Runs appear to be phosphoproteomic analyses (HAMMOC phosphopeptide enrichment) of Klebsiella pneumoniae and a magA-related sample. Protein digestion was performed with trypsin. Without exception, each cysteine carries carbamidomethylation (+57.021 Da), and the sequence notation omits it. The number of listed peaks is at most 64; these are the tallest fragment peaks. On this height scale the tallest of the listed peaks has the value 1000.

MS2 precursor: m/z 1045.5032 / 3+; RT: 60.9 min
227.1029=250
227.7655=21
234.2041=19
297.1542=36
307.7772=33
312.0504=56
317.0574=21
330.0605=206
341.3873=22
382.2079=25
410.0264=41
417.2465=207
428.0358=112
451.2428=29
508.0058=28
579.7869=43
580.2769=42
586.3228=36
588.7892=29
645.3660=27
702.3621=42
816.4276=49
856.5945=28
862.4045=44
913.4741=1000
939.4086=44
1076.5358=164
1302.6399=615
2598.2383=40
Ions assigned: [(227.1029, "internal EP"), (382.2079, "internal PGNL"), (417.2465, "y3"), (645.3660, "y5"), (816.4276, "y7"), (862.4045, "b10"), (913.4741, "y8"), (1076.5358, "y9"), (1302.6399, "y11")]
Candidate: VAAGASAGNYVNTIAVEDEPEYPGNLDLER
Certainty: 0.60
Precursor neutral mass: 3133.488 Da